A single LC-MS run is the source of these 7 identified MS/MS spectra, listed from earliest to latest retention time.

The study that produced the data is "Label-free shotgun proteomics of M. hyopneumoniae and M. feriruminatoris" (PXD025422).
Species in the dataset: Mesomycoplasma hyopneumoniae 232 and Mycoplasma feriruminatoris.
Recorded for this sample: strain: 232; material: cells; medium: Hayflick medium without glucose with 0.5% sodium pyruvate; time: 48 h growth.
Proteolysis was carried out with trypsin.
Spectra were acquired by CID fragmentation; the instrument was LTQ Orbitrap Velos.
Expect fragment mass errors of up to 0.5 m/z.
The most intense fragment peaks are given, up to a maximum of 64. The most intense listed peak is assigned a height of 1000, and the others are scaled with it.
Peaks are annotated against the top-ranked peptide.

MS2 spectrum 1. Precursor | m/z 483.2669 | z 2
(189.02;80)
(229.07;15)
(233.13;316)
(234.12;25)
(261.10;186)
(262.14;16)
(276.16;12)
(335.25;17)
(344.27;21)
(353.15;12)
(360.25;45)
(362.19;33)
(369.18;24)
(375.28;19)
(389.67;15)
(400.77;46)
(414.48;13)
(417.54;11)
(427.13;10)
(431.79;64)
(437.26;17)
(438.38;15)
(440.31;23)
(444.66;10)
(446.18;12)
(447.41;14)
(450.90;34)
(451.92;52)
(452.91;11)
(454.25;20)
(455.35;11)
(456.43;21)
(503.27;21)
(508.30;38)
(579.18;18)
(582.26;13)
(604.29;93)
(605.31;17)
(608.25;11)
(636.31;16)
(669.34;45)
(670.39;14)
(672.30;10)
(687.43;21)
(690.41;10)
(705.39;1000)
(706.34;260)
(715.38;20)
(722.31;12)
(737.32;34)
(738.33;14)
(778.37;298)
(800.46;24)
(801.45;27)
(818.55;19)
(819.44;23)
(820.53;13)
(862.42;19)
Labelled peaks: 233.13 a2; 261.10 b2; 362.19 b3; 503.27 y4; 604.29 y5; 605.31 y5 isotope; 687.43 y6-H2O; 705.39 y6; 706.34 y6 isotope; 800.46 y7-H2O; 819.44 b7; 820.53 b7 isotope
Best candidate: FITTQVEK (0.99)
Chemical formula: C44H72N10O14 | Precursor mass error: -3.8 ppm | Species: Mesomycoplasma hyopneumoniae | Measured neutral mass: 964.519 Da

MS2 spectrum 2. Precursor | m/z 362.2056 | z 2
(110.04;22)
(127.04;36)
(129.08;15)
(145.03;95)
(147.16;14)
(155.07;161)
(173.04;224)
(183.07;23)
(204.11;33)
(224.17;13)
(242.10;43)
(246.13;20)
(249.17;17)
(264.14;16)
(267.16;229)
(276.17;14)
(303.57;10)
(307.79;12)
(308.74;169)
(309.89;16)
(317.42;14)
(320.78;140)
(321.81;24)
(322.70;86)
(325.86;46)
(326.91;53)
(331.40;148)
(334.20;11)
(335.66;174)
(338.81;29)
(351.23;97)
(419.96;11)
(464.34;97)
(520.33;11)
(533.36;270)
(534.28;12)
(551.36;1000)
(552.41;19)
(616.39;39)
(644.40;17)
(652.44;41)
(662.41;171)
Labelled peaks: 145.03 a2; 147.16 y1; 155.07 b2-H2O; 173.04 b2; 204.11 y2; 242.10 b3-H2O; 267.16 y5-H2O^2+; 326.91 y6^2+; 351.23 y3; 464.34 y4; 520.33 b5; 533.36 y5-H2O; 551.36 y5; 552.41 y5 isotope; 652.44 y6
Best candidate: ATSIFGK (0.99)
Chemical formula: C33H54N8O10 | Precursor mass error: +0.5 ppm | Species: Mesomycoplasma hyopneumoniae | Measured neutral mass: 722.397 Da

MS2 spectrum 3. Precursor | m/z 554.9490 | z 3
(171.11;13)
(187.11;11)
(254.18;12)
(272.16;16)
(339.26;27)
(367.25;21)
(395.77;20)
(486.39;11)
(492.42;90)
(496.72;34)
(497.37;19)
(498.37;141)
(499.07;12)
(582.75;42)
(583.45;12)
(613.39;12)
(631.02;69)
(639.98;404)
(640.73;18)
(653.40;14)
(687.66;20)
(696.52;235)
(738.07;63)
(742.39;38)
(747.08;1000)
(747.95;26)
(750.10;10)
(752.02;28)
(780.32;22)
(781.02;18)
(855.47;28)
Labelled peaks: 367.25 b4-H2O; 492.42 y13-H2O^3+; 496.72 y8^2+; 498.37 y13^3+; 582.75 y10^2+; 631.02 y11-H2O^2+; 639.98 y11^2+; 696.52 y12^2+; 738.07 y13-H2O^2+; 742.39 y6; 747.08 y13^2+; 855.47 y7
Best candidate: GITINTAHIEYSTDK (0.99)
Chemical formula: C72H115N19O26 | Precursor mass error: -0.5 ppm | Species: Mesomycoplasma hyopneumoniae | Measured neutral mass: 1661.825 Da

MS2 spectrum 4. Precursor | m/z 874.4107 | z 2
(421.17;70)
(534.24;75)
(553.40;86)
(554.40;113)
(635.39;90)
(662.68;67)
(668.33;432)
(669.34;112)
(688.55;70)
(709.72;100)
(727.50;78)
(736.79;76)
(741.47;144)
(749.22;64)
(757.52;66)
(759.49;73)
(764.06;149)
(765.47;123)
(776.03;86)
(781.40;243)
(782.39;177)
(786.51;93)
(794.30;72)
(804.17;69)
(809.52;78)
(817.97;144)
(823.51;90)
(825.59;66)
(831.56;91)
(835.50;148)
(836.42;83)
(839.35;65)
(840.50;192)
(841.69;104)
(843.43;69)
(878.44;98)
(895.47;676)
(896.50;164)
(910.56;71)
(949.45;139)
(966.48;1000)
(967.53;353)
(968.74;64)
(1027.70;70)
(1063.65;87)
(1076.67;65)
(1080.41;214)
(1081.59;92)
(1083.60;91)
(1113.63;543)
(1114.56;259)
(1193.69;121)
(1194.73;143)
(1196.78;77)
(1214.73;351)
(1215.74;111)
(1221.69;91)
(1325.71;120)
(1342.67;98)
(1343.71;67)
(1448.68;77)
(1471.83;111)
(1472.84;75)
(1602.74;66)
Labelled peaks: 421.17 y3-H2O; 534.24 b4; 554.40 y4; 635.39 b5; 668.33 y5; 669.34 y5 isotope; 727.50 y12-H2O^2+; 765.47 b6-NH3; 781.40 y6; 782.39 b6; 817.97 y13^2+; 835.50 b7-H2O; 878.44 y7-NH3; 895.47 y7; 896.50 y7 isotope; 949.45 b8-H2O or y8-NH3; 966.48 y8; 1063.65 b9-NH3; 1113.63 y9; 1114.56 y9 isotope; 1194.73 b10; 1214.73 y10; 1215.74 y10 isotope; 1325.71 y11-NH3; 1342.67 y11; 1343.71 y11 isotope; 1471.83 y12
Best candidate: IYEQTFANINDYEK (0.99)
Chemical formula: C79H114N18O27 | Precursor mass error: -1.8 ppm | Species: Mesomycoplasma hyopneumoniae | Measured neutral mass: 1746.807 Da

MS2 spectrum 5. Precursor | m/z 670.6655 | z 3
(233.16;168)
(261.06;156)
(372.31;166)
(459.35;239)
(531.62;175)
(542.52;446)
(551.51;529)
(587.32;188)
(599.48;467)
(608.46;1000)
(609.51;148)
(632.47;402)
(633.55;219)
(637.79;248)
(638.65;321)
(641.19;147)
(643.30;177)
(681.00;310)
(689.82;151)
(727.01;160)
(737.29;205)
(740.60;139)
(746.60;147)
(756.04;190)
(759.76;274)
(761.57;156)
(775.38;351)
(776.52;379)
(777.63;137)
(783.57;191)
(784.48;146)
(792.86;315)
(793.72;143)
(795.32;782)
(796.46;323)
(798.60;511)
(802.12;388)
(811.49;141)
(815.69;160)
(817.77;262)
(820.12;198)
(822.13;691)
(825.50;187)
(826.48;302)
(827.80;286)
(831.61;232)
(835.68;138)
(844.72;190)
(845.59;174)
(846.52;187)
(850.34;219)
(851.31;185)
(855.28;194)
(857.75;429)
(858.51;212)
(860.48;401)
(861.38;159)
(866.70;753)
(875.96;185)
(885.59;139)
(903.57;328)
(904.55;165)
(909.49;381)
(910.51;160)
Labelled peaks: 233.16 a2; 261.06 b2; 372.31 y3; 459.35 y4; 551.51 y10^2+; 587.32 y5; 608.46 y11^2+; 632.47 b5; 633.55 b5 isotope; 689.82 y12^2+; 746.60 y13^2+; 775.38 y7; 776.52 b13^2+; 795.32 b6; 796.46 b6 isotope; 820.12 b14^2+; 903.57 y8; 904.55 y8 isotope; 909.49 b7; 910.51 b7 isotope
Best candidate: FLEELYNPTQTSQSPQK (0.99)
Chemical formula: C89H136N22O31 | Precursor mass error: +0.2 ppm | Species: Mesomycoplasma hyopneumoniae | Measured neutral mass: 2008.975 Da

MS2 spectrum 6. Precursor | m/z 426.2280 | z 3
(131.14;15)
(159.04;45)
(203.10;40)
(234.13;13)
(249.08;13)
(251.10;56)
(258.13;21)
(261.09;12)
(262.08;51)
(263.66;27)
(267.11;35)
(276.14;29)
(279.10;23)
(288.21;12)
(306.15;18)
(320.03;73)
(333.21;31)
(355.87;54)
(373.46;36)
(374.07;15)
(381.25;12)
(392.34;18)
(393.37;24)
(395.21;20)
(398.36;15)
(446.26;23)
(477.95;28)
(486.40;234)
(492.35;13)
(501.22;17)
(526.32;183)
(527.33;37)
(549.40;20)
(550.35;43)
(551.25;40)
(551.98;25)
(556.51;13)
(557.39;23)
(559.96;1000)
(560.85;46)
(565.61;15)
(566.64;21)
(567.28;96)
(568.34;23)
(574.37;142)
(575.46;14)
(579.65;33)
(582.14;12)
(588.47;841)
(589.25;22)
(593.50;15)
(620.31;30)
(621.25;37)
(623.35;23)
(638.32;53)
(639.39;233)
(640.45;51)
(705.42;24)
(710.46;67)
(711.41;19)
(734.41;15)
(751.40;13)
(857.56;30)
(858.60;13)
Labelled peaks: 159.04 b2; 258.13 y2-H2O; 263.66 y4^2+; 276.14 y2; 355.87 y6^2+; 395.21 y3-H2O; 486.40 y8^2+; 526.32 y4; 527.33 y4 isotope; 559.96 y9^2+; 567.28 b5; 568.34 b5 isotope; 588.47 y10^2+; 620.31 b6-H2O; 638.32 b6; 639.39 y5; 640.45 y5 isotope; 710.46 y6; 711.41 y6 isotope; 751.40 b7; 857.56 y7; 858.60 y7 isotope
Best candidate: TGFNFALIHEK (0.99)
Chemical formula: C60H89N15O16 | Precursor mass error: +0.8 ppm | Species: Mesomycoplasma hyopneumoniae | Measured neutral mass: 1275.662 Da

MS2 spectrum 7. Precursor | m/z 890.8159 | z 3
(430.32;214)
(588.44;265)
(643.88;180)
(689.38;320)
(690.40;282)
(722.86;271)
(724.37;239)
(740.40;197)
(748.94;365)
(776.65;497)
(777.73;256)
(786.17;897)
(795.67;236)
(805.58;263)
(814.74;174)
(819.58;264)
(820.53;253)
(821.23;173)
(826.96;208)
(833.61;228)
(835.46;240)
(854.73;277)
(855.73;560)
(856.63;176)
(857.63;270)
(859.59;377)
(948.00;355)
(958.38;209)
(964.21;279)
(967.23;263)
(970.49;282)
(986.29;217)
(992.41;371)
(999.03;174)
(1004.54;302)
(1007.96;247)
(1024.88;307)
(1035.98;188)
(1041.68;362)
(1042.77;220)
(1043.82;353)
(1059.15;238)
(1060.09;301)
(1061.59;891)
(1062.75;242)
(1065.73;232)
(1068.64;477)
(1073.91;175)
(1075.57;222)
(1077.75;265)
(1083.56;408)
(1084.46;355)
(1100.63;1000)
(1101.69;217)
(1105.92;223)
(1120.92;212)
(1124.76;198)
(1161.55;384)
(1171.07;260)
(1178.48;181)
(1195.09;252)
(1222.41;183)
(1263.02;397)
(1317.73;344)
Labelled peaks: 430.32 y4; 588.44 y6; 689.38 y7; 748.94 b14^2+; 776.65 y8; 777.73 y8 isotope; 786.17 y16^2+; 805.58 b15^2+; 859.59 b8; 948.00 b18^2+; 964.21 y19^2+; 970.49 b9-NH3; 1004.54 y10; 1007.96 y20^2+; 1061.59 y11; 1062.75 y11 isotope; 1068.64 b21-H2O^2+; 1077.75 b21^2+; 1100.63 b10; 1101.69 b10 isotope; 1171.07 b23^2+; 1222.41 y24^2+; 1263.02 b25^2+
Best candidate: NLLDSNSDQIPSLVLGDLSTASVLAK (0.90)
Chemical formula: C115H196N30O42 | Precursor mass error: +5.1 ppm | Species: Mesomycoplasma hyopneumoniae | Measured neutral mass: 2669.426 Da